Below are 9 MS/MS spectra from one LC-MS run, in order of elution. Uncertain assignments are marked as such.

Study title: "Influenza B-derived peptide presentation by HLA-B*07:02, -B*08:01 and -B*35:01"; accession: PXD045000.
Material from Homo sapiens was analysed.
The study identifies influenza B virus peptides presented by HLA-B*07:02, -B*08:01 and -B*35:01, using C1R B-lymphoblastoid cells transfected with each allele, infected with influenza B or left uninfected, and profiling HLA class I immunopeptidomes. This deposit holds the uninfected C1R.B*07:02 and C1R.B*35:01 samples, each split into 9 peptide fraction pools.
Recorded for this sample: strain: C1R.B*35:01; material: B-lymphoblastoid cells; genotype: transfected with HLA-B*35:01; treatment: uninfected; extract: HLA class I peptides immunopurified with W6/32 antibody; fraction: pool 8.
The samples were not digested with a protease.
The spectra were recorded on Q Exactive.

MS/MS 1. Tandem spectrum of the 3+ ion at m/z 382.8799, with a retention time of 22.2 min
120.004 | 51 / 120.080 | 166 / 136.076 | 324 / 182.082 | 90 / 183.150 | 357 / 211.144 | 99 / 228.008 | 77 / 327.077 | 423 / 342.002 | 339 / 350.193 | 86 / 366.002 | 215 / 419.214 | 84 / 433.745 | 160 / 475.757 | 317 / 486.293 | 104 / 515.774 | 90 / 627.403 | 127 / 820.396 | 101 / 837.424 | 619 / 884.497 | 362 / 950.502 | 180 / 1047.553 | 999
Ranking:
1. VPLQERKNY (confidence 90%)
Calculated monoisotopic mass: 1145.6193 Da | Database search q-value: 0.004
Fragment annotation:
136.076 → imm. Y
182.082 → y1
183.150 → internal PL-CO
211.144 → internal PL
419.214 → y6++
475.757 → y7++
515.774 → y8-NH3++
820.396 → y6-NH3
837.424 → y6
950.502 → y7
1047.553 → y8

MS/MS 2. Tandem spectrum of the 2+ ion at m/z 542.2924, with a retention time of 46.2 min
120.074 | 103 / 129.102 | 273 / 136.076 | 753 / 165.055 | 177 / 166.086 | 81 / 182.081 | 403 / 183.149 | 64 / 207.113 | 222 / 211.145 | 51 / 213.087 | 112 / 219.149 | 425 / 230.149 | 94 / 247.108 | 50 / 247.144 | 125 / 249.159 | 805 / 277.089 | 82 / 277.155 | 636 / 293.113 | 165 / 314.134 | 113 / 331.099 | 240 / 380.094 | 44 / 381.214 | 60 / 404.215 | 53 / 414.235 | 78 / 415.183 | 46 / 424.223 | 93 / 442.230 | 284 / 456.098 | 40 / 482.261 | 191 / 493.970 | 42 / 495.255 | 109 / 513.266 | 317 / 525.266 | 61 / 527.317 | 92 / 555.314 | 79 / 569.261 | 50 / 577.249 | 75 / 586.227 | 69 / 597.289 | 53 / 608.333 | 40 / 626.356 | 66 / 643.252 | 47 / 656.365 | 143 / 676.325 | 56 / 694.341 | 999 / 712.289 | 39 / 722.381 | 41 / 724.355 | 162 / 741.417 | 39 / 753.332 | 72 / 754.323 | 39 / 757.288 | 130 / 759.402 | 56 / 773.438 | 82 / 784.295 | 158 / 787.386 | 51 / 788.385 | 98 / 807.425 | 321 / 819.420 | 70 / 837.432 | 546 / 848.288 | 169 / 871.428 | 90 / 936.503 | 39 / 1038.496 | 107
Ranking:
1. YLLPDTKAY (confidence 98%)
Calculated monoisotopic mass: 1082.5648 Da | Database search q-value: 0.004
Fragment annotation:
136.076 → imm. Y
182.081 → y1
183.149 → internal LP-CO
211.145 → internal LP
213.087 → internal PD
230.149 → internal TK
249.159 → a2
277.155 → b2
314.134 → internal PDT
381.214 → y3
404.215 → y7++
442.230 → internal PDTK
482.261 → y4
513.266 → internal PDTKA
597.289 → y5
676.325 → y6-H2O
694.341 → y6
807.425 → y7

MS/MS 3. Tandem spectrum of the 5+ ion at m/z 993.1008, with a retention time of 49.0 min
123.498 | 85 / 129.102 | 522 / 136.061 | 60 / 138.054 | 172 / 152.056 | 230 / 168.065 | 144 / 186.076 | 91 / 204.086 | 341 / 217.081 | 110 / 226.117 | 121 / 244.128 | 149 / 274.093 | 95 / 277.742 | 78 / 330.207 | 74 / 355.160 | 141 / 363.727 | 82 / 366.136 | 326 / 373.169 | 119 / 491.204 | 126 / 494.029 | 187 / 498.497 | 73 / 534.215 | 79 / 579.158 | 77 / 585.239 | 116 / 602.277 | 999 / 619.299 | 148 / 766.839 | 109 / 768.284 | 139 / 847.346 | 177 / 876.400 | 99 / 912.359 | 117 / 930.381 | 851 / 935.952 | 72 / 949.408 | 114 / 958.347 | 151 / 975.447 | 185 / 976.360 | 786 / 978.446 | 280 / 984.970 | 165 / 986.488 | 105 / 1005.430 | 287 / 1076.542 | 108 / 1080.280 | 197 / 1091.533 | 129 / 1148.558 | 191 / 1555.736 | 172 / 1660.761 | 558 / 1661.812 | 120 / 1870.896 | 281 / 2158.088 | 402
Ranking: no confident match

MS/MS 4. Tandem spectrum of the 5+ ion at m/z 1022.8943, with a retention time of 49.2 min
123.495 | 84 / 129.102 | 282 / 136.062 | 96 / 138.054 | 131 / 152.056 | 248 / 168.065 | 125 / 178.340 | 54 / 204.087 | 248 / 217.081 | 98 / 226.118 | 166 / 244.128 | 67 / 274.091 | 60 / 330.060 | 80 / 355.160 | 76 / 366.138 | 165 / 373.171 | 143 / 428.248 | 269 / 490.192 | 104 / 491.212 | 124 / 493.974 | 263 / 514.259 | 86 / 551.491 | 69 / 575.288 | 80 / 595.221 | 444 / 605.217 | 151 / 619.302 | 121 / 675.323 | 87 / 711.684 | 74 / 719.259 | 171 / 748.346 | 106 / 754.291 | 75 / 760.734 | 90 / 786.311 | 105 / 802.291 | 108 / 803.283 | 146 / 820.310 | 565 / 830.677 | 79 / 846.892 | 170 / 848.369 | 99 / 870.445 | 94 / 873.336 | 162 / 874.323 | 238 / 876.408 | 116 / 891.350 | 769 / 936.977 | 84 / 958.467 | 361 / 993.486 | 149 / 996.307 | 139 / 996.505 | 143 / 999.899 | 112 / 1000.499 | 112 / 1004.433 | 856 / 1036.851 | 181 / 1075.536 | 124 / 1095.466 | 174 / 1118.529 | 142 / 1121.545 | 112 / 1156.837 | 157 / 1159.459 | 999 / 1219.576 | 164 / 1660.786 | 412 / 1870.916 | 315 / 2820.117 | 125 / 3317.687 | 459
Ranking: unassigned

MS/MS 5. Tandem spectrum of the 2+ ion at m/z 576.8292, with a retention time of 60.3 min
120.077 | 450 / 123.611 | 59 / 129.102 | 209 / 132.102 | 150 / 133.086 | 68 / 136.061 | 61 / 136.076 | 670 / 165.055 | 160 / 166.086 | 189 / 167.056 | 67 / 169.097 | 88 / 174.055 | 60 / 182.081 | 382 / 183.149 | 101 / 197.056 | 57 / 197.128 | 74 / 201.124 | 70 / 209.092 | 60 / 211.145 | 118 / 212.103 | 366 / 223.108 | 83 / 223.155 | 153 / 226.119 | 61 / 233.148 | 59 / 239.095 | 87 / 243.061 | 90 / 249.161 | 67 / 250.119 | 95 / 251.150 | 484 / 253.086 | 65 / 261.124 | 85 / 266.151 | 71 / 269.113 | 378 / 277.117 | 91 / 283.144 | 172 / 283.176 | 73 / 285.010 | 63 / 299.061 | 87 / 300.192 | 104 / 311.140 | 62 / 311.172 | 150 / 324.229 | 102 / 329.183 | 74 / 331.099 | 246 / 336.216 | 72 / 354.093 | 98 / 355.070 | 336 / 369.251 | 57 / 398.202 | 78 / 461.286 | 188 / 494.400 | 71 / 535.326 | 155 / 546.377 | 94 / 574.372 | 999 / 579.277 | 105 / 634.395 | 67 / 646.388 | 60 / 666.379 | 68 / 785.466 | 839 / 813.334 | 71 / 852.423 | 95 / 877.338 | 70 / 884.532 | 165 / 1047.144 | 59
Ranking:
1. HLPLLPNVSY (confidence 98%)
Calculated monoisotopic mass: 1151.6339 Da | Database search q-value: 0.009
Fragment annotation:
136.076 → imm. Y
182.081 → y1
183.149 → internal LP-CO
211.145 → internal LP
212.103 → internal PN
223.155 → a2
251.150 → b2
269.113 → y2
311.172 → internal PNV
324.229 → internal LPL
336.216 → b6++
398.202 → internal PNVS
461.286 → b4
535.326 → internal PLLPN
546.377 → a5
574.372 → b5
579.277 → y5
634.395 → internal PLLPNV
785.466 → b7
884.532 → b8

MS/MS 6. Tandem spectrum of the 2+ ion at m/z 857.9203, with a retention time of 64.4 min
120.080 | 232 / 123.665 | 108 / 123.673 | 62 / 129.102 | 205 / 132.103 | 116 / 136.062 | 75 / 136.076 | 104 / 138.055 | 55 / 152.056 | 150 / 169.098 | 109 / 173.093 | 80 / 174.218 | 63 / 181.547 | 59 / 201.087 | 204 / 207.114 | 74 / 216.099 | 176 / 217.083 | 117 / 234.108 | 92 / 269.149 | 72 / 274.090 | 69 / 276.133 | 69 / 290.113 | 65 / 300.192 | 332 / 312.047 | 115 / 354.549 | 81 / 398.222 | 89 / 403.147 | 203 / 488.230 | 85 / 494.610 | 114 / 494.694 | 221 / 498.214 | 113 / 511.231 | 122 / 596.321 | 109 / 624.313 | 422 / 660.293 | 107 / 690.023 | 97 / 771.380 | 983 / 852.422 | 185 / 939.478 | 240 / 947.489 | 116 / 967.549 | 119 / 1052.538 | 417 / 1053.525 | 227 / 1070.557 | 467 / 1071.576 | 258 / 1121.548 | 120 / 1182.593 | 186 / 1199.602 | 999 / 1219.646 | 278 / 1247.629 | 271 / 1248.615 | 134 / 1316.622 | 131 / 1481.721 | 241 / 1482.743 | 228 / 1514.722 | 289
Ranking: no peptide assigned

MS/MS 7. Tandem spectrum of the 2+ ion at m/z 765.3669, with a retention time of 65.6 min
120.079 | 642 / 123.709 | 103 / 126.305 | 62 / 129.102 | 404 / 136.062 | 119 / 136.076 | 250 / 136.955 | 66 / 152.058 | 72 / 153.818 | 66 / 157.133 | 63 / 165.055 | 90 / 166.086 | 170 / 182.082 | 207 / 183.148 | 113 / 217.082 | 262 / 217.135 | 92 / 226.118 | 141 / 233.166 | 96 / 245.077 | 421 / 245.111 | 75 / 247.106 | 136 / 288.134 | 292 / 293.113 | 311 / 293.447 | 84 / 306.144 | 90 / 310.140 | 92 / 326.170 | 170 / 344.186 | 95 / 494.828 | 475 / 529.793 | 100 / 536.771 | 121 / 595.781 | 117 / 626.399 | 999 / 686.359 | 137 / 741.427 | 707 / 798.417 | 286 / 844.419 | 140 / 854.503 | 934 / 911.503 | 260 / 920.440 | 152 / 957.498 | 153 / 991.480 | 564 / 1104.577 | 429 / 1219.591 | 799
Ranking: none found

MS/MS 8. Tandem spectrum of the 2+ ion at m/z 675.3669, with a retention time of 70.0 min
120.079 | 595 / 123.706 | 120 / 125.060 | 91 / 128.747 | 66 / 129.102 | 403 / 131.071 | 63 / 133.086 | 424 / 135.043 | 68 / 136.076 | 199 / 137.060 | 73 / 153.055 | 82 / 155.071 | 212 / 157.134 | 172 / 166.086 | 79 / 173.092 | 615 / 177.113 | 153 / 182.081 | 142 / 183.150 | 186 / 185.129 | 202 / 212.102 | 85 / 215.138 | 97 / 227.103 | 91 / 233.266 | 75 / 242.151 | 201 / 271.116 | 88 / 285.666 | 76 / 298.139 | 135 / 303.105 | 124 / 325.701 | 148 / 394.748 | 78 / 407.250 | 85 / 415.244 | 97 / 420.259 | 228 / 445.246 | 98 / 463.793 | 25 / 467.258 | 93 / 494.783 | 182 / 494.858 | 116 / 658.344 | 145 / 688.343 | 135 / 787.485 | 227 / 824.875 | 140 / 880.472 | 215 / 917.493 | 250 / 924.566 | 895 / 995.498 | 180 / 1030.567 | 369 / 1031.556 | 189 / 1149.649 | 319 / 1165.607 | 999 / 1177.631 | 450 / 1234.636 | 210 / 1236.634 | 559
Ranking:
1. IAGLDSRGFLFGP (confidence 99%)
Calculated monoisotopic mass: 1348.7139 Da | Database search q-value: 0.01
Fragment annotation:
120.079 → imm. F
157.134 → a2
173.092 → y2
185.129 → b2
242.151 → b3
880.472 → y8
917.493 → b9
995.498 → y9
1030.567 → b10
1149.649 → a11
1165.607 → y11
1177.631 → b11
1234.636 → b12
1236.634 → y12

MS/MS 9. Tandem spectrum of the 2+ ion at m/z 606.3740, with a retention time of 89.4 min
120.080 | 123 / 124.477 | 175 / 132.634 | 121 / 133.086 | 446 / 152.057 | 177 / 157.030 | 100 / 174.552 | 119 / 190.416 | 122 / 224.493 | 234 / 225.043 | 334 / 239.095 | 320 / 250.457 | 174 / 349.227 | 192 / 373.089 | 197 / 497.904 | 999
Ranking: not identified